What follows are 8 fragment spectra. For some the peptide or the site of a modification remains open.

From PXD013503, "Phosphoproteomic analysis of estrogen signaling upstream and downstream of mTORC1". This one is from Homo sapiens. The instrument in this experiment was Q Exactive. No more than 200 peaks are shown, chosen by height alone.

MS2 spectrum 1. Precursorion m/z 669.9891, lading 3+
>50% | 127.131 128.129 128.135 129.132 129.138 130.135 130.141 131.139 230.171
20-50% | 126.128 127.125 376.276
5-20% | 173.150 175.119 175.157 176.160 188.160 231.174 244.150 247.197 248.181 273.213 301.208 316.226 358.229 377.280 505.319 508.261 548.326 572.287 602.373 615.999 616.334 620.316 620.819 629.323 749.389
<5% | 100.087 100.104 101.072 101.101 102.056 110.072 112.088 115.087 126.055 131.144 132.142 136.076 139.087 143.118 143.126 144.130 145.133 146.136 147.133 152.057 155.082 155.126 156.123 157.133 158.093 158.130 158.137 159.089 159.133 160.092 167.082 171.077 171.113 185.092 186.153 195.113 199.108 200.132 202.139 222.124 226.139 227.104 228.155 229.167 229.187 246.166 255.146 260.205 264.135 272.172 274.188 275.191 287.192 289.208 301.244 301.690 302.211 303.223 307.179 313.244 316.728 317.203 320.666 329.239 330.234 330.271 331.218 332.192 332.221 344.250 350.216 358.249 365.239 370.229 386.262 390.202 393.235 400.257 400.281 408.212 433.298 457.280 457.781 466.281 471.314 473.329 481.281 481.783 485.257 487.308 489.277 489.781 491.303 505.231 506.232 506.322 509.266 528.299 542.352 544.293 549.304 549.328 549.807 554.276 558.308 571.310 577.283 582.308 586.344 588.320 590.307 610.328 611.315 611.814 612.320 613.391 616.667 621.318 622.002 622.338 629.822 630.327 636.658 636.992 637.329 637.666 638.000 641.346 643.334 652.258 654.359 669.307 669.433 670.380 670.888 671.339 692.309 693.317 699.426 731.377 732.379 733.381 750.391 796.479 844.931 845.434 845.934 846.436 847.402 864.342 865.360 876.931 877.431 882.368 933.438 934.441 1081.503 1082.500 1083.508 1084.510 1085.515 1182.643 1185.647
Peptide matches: unidentified

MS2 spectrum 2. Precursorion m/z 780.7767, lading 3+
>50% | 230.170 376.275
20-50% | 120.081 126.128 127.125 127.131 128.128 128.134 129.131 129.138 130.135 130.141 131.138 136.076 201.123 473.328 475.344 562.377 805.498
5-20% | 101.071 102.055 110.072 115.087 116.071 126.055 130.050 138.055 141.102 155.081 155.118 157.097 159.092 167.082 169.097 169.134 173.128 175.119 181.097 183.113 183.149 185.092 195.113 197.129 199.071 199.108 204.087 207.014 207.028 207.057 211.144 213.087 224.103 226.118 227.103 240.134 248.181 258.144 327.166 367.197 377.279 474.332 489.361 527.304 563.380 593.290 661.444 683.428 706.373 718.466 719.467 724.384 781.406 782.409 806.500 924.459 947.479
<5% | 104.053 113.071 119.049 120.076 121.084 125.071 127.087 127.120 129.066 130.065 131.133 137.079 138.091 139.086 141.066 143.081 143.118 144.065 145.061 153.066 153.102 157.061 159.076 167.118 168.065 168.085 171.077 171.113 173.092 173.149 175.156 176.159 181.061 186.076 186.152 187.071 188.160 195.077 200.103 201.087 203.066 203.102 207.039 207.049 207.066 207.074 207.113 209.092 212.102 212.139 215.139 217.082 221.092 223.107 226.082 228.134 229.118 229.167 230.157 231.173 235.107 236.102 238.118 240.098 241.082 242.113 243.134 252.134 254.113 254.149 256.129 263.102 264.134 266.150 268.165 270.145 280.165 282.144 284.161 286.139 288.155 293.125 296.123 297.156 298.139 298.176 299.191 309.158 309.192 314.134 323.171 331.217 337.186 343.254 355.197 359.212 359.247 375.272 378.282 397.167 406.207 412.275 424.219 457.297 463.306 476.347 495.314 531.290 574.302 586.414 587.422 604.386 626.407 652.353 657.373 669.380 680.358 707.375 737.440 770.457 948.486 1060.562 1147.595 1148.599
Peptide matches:
  [+229.1629]-S[+79.9663]LTLGPSLSLGSISGVSVK[+229.1629] - fairly confident
  [+229.1629]-SLT[+79.9663]LGPSLSLGSISGVSVK[+229.1629] - doubtful
Precursor mass error: -1.5 ppm; Explained intensity: 48%; Cleavages seen: 8 of 18
Annotation for the first candidate: 126.128 [reporter] | 127.120 [reporter] | 127.125 [reporter] | 127.131 [reporter] | 128.128 [reporter] | 128.134 [reporter] | 129.131 [reporter] | 129.138 [reporter] | 130.135 [reporter] | 130.141 [reporter] | 131.133 [reporter] | 131.138 [reporter] | 224.103 [int(GPS-H2O)] | 230.170 [cleaved tag] | 231.173 [cleaved tag 13C] | 240.134 [int(SLG-H2O)] | 242.113 [int(GPS)] | 258.144 [int(SLG)] | 268.165 [int(LGP)] | 270.145 [int(SLS-H2O)] | 280.165 [int(PSL-H2O)] | 288.155 [int(SLS)] | 298.176 [int(PSL)] | 355.197 [int(LGPS)] | 359.247 [y1-NH3] | 376.275 [y1] | 377.279 [y1 13C] | 378.282 [y1 13C2] | 397.167 [b1] | 412.275 [b2-H3PO4] | 475.344 [y2] | 476.347 [y2 13C] | 562.377 [y3] | 563.380 [y3 13C] | 593.290 [b3-H2O] | 626.407 [b4-H3PO4] | 661.444 [y4] | 683.428 [b5-H3PO4] | 706.373 [b4-H2O] | 707.375 [b4-H2O 13C] | 718.466 [y5] | 719.467 [y5 13C] | 724.384 [b4] | 805.498 [y6] | 806.500 [y6 13C] | 947.479 [b7-H2O] | 948.486 [b7-H2O 13C] | 1060.562 [b8-H2O] | 1147.595 [b9-H2O] | 1148.599 [b9-H2O 13C]

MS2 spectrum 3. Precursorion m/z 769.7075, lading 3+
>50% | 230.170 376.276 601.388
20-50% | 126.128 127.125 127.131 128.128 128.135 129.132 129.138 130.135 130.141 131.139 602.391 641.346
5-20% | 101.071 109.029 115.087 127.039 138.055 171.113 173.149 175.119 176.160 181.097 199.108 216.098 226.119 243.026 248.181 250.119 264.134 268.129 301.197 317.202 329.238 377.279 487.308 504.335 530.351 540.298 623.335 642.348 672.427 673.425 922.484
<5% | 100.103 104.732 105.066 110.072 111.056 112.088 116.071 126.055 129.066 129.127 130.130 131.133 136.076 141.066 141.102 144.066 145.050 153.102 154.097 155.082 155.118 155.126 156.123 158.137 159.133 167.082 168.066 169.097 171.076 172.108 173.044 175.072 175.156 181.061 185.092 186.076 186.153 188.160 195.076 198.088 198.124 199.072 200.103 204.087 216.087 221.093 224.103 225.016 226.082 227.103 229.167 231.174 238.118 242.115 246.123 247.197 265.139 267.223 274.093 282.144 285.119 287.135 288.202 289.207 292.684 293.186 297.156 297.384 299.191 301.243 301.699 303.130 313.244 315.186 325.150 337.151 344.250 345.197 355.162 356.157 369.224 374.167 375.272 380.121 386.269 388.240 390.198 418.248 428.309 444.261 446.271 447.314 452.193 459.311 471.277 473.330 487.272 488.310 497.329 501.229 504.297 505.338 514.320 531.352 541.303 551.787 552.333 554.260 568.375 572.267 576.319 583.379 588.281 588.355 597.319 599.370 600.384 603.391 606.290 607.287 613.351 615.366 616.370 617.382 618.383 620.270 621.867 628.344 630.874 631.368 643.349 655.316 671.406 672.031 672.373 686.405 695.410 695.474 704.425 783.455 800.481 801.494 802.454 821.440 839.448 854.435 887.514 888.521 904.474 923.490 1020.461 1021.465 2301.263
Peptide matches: unassigned

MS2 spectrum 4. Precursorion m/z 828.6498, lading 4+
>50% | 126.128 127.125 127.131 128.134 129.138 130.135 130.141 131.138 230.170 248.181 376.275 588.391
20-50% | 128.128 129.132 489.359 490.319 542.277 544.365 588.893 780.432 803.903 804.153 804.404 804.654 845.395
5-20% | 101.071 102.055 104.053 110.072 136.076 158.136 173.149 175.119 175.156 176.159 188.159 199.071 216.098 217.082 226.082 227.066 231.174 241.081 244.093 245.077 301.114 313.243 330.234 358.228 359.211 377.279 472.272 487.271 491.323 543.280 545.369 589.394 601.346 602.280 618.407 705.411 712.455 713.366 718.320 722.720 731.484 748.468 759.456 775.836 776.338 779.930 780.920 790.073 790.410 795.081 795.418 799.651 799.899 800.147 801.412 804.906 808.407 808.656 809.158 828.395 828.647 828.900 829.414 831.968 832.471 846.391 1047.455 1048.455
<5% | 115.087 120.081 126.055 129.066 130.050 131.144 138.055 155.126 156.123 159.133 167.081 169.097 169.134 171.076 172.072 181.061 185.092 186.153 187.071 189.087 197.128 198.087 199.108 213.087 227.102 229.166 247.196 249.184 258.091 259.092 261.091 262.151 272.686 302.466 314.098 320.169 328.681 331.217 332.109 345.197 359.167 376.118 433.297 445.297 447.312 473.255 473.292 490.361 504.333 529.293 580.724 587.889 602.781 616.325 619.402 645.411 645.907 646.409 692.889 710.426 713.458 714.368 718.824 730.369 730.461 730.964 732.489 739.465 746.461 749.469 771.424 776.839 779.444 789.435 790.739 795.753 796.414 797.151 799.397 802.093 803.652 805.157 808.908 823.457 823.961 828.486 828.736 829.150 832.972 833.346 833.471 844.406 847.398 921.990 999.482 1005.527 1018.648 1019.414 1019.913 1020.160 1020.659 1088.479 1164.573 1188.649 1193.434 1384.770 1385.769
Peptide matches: not identified

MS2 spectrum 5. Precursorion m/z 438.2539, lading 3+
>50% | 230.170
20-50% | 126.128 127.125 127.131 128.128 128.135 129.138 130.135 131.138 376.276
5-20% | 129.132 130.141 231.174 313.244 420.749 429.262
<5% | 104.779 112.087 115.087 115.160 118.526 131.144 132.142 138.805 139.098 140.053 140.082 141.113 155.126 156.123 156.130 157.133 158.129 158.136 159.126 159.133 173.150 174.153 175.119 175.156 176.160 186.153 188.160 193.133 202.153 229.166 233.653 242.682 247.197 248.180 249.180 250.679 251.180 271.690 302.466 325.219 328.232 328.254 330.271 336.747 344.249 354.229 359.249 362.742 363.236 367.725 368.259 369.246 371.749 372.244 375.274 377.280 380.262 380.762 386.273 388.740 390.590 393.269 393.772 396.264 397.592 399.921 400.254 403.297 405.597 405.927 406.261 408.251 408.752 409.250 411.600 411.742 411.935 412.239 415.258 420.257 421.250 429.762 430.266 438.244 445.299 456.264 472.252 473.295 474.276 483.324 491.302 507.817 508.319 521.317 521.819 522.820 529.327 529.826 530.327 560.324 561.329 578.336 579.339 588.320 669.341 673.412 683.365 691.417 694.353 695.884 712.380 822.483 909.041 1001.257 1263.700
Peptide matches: unidentified

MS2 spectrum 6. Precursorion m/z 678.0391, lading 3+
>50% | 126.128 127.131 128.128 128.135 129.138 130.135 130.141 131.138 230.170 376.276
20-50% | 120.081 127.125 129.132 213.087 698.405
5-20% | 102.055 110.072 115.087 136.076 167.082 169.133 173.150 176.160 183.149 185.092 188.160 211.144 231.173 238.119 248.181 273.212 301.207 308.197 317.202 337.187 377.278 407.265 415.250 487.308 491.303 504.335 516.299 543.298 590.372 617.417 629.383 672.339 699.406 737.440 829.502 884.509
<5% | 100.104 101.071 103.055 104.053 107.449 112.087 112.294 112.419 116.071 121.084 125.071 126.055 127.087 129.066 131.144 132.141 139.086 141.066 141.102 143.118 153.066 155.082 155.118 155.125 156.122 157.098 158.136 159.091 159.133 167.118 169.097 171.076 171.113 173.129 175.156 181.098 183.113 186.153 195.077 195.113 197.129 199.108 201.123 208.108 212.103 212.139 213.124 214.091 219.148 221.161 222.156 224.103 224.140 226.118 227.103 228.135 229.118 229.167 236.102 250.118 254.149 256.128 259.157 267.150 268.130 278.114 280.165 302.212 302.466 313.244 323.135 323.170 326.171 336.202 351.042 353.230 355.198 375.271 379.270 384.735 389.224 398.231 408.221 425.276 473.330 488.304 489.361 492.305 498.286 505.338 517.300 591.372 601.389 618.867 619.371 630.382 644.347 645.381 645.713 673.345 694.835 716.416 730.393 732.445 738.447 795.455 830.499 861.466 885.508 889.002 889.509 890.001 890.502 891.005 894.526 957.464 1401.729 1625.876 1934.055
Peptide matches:
  [+229.1629]-ANTLS[+79.9663]PVRFFVDK[+229.1629] - confident
Precursor mass error: -0.3 ppm; Explained intensity: 72%; Cleavages seen: 10 of 12
Annotation: 112.087 [immonium R-NH3] | 120.081 [immonium F] | 121.084 [immonium F 13C] | 126.128 [reporter] | 127.125 [reporter] | 127.131 [reporter] | 128.128 [reporter] | 128.135 [reporter] | 129.132 [reporter] | 129.138 [reporter] | 130.135 [reporter] | 130.141 [reporter] | 131.138 [reporter] | 131.144 [reporter] | 132.141 [reporter 13C] | 230.170 [cleaved tag] | 231.173 [cleaved tag 13C] | 273.212 [a1] | 301.207 [b1] | 302.212 [b1 13C] | 353.230 [int(PVR)] | 376.276 [y1] | 377.278 [y1 13C] | 415.250 [b2] | 488.304 [a3] | 491.303 [y2] | 492.305 [y2 13C] | 498.286 [b3-H2O] | 516.299 [b3] | 517.300 [b3 13C] | 590.372 [y3] | 591.372 [y3 13C] | 601.389 [a4] | 618.867 [y8 2+] | 619.371 [y8 2+ 13C] | 629.383 [b4] | 630.382 [b4 13C] | 645.381 [p-H3PO4 3+] | 645.713 [p-H3PO4 3+ 13C] | 698.405 [b5-H3PO4] | 699.406 [b5-H3PO4 13C] | 737.440 [y4] | 738.447 [y4 13C] | 795.455 [b6-H3PO4] | 884.509 [y5] | 885.508 [y5 13C] | 894.526 [b7-H3PO4]

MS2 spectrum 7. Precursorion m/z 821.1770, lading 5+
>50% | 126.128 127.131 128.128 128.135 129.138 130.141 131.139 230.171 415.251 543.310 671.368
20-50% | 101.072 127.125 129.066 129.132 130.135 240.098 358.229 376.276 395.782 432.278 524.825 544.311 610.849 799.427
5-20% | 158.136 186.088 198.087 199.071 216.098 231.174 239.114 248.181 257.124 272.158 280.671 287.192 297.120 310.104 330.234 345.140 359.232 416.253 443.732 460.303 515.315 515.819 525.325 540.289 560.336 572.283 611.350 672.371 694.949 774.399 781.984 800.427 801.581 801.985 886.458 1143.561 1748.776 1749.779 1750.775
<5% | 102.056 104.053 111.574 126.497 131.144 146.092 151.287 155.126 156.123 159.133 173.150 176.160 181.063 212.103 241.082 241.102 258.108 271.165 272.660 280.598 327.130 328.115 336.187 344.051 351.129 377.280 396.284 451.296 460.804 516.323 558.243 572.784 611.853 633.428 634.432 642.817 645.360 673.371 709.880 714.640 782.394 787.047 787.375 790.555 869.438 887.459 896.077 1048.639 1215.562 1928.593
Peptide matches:
  [+229.1629]-GAGQQQSQEMMEVDRRVES[+79.9663]EES[+79.9663]GDEEGK[+229.1629]K[+229.1629] picked at isotope +1 - confident
Explained intensity: 84%; Cleavages seen: 14 of 28
Annotation: 101.072 [immonium Q] | 102.056 [immonium E] | 104.053 [immonium M] | 126.128 [reporter] | 127.125 [reporter] | 127.131 [reporter] | 128.128 [reporter] | 128.135 [reporter] | 129.066 [int(AG)] | 129.132 [reporter] | 129.138 [reporter] | 130.135 [reporter] | 130.141 [reporter] | 131.139 [reporter] | 131.144 [reporter] | 186.088 [int(GQ)] | 198.087 [int(QS-H2O)] | 216.098 [int(QS)] | 230.171 [cleaved tag] | 231.174 [cleaved tag 13C] | 240.098 [int(QE-H2O)] | 241.102 [int(QE-H2O) 13C] | 257.124 [int(QQ)] | 258.108 [int(QE)] | 287.192 [b1] | 327.130 [int(SQE-H2O)] | 330.234 [a2] | 345.140 [int(SQE)] | 358.229 [b2] | 359.232 [b2 13C] | 376.276 [y1] | 377.280 [y1 13C] | 395.782 [y3 2+] | 396.284 [y3 2+ 13C] | 415.251 [b3] | 416.253 [b3 13C] | 451.296 [y4-H2O 2+] | 460.303 [y4 2+] | 460.804 [y4 2+ 13C] | 515.315 [a4] | 516.323 [a4 13C] | 524.825 [y5 2+] | 525.325 [y5 2+ 13C] | 543.310 [b4] | 544.311 [b4 13C] | 610.849 [y7 2+] | 611.350 [y7 2+ 13C] | 611.853 [y7 2+ 13C2] | 645.360 [y8-H3PO4 2+] | 671.368 [b5] | 672.371 [b5 13C] | 673.371 [int(EEGK[+229.1629])] | 709.880 [y9-H3PO4 2+] | 774.399 [y10-H3PO4 2+] | 782.394 [b6-NH3] | 790.555 [y3] | 799.427 [b6] | 800.427 [b6 13C] | 869.438 [b7-NH3] | 886.458 [b7] | 887.459 [b7 13C] | 1048.639 [y5] | 1143.561 [b9] | 1748.776 [b14] | 1749.779 [b14 13C] | 1750.775 [b14 13C2]

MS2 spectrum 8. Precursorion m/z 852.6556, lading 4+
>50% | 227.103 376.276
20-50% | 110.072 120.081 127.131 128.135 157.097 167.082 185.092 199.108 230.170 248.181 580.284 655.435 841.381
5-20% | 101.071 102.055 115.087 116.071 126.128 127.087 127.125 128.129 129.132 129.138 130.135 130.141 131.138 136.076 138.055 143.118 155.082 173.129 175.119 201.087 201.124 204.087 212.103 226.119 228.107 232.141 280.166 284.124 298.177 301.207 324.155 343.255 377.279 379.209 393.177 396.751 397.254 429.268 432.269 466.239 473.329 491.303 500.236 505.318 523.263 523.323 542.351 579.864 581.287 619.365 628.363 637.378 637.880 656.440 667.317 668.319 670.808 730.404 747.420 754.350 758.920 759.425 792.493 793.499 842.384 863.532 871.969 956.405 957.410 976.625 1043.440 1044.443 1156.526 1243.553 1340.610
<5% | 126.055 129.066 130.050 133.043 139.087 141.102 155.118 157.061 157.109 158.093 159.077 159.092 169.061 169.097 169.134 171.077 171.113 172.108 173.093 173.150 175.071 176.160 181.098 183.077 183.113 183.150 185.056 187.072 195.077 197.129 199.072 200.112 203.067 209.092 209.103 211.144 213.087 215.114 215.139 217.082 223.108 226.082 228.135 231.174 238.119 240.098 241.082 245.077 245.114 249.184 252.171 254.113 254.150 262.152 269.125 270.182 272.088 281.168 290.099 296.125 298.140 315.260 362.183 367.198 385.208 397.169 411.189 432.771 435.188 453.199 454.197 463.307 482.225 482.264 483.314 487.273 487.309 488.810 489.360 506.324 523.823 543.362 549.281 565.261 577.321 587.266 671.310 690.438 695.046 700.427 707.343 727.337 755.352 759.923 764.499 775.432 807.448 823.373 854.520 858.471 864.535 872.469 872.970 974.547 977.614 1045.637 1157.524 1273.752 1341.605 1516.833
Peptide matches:
  [+229.1629]-AQLLHALS[+79.9663]LDEGGPEPEPSLSDSSSGGSFGR picked at isotope +1 - confident
Explained intensity: 53%; Cleavages seen: 21 of 30
Annotation: 101.071 [immonium Q] | 102.055 [immonium E] | 110.072 [immonium H] | 120.081 [immonium F] | 126.128 [reporter] | 127.125 [reporter] | 127.131 [reporter] | 128.129 [reporter] | 128.135 [reporter] | 129.132 [reporter] | 129.138 [reporter] | 130.135 [reporter] | 130.141 [reporter] | 131.138 [reporter] | 157.109 [y1-H2O] | 158.093 [y1-NH3] | 175.119 [y1] | 212.103 [int(GGP)] | 215.114 [y2-NH3] | 230.170 [cleaved tag] | 231.174 [cleaved tag 13C] | 232.141 [y2] | 272.088 [int(SDS-H2O)] | 280.166 [int(PSL-H2O)] | 281.168 [int(PSL-H2O) 13C] | 284.124 [int(GPE)] | 290.099 [int(SDS)] | 298.177 [int(PSL)] | 301.207 [b1] | 324.155 [int(PEP)] | 362.183 [y3-NH3] | 379.209 [y3] | 385.208 [int(PSLS)] | 396.751 [b5 2+] | 397.254 [b5 2+ 13C] | 411.189 [int(PEPS)] | 429.268 [b2] | 432.269 [b6 2+] | 432.771 [b6 2+ 13C] | 453.199 [int(PEPE)] | 454.197 [int(PEPE) 13C] | 466.239 [y4] | 488.810 [b7 2+] | 500.236 [int(PSLSD)] | 523.263 [y5] | 523.323 [b8-H3PO4 2+] | 523.823 [b8-H3PO4 2+ 13C] | 542.351 [b3] | 543.362 [b3 13C] | 579.864 [b9-H3PO4 2+] | 580.284 [y6] | 581.287 [y6 13C] | 587.266 [int(PSLSDS)] | 637.378 [b10-H3PO4 2+] | 637.880 [b10-H3PO4 2+ 13C] | 655.435 [b4] | 656.440 [b4 13C] | 667.317 [y7] | 668.319 [y7 13C] | 670.808 [y14 2+] | 671.310 [y14 2+ 13C] | 730.404 [b12-H3PO4 2+] | 754.350 [y8] | 755.352 [y8 13C] | 758.920 [b13-H3PO4 2+] | 759.425 [b13-H3PO4 2+ 13C] | 759.923 [b13-H3PO4 2+ 13C2] | 764.499 [a5] | 792.493 [b5] | 793.499 [b5 13C] | 807.448 [b14-H3PO4 2+] | 823.373 [y9-H2O] | 841.381 [y9] | 842.384 [y9 13C] | 863.532 [b6] | 864.535 [b6 13C] | 871.969 [b15-H3PO4 2+] | 872.469 [b15-H3PO4 2+ 13C] | 872.970 [b15-H3PO4 2+ 13C2] | 956.405 [y10] | 957.410 [y10 13C] | 976.625 [b7] | 977.614 [b7 13C] | 1043.440 [y11] | 1044.443 [y11 13C] | 1045.637 [b8-H3PO4] | 1156.526 [y12] | 1157.524 [y12 13C] | 1243.553 [y13] | 1273.752 [b10-H3PO4] | 1340.610 [y14] | 1341.605 [y14 13C] | 1516.833 [b13-H3PO4]